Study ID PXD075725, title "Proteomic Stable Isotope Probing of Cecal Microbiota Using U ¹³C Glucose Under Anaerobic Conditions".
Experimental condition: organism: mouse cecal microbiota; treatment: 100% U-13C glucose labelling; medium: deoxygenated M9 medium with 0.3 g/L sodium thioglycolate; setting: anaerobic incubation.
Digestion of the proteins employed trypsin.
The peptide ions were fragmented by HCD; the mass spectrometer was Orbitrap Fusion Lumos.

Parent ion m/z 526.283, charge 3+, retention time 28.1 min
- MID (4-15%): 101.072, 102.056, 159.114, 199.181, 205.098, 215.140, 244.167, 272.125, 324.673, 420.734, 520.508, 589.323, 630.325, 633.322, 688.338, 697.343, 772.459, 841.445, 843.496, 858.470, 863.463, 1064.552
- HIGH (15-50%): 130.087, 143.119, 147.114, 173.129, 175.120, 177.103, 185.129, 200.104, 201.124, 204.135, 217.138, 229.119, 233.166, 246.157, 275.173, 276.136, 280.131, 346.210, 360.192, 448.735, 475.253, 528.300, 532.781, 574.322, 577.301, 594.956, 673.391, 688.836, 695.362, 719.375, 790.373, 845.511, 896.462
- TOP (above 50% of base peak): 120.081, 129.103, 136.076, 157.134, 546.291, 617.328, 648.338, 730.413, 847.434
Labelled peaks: 147.114 y1 +K; 204.135 y2 +G; 275.173 y3 +A; 346.210 y4 +A; 475.253 y5 +E; 546.291 y6 +A; 617.328 y7 +A; 730.413 y8 +L; 858.470 y9 +Q; 577.301 b5; 648.338 b6 +A; 324.673 b6 2+; 719.375 b7 +A; 360.192 b7 2+; 847.434 b8 +Q; 129.103 y1-H2O; 130.087 y1-NH3; 841.445 y9-NH3; 420.734 y9-H2O 2+; 630.325 b6-H2O; 200.104 AAG internal; 272.125 AAE internal; 101.072 immonium Q; 102.056 immonium E; 136.076 immonium Y
Proposed sequence: KSTPYAAQLAAEAAGK
Reliability: very strong
Mods: none
Theoretical neutral mass: 1575.8257 Da
Intensity explained: 46%
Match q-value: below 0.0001
Observed mass: 1575.827 Da
Residues whose order the peaks leave open: K1-Y5